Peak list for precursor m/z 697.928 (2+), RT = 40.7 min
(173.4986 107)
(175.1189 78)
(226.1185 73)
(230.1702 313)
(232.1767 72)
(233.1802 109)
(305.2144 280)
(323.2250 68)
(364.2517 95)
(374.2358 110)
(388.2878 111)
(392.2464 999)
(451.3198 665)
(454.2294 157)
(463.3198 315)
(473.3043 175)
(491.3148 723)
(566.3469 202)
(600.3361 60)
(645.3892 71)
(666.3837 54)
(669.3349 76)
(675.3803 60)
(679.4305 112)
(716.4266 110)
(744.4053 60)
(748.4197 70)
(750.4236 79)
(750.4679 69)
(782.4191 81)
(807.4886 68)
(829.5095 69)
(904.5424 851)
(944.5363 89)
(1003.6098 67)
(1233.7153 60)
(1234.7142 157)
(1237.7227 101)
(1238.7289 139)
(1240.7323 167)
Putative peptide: [TMTpro]-SVPGALDK[TMTpro] [99%]
Mods: a TMTpro tag on the N-terminus and a TMTpro tag on K8
Elemental formula: C50[13C]14H109N11[15N]4O18
Calculated mass: 1393.8426 Da
Matched intensity: 71%
Bond coverage: 7 of 7
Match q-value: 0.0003
Order taken from the database: none
Ion assignments:
- 226.1185: int PGA
- 305.2144: intact tag
- 364.2517: a1
- 392.2464: b1
- 451.3198: y1
- 454.2294: int PGALD
- 463.3198: a2
- 473.3043: b2-H2O
- 491.3148: b2
- 566.3469: y2
- 645.3892: b4
- 679.4305: y3
- 716.4266: b5
- 750.4679: y4
- 807.4886: y5
- 829.5095: b6
- 904.5424: y6
- 944.5363: b7
- 1003.6098: y7

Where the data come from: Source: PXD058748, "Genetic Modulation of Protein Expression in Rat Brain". The sample comes from Rattus norvegicus. The sample: material: whole brain. The enzyme used for digestion was trypsin. Spectra were acquired by HCD fragmentation; the instrument was Orbitrap Fusion.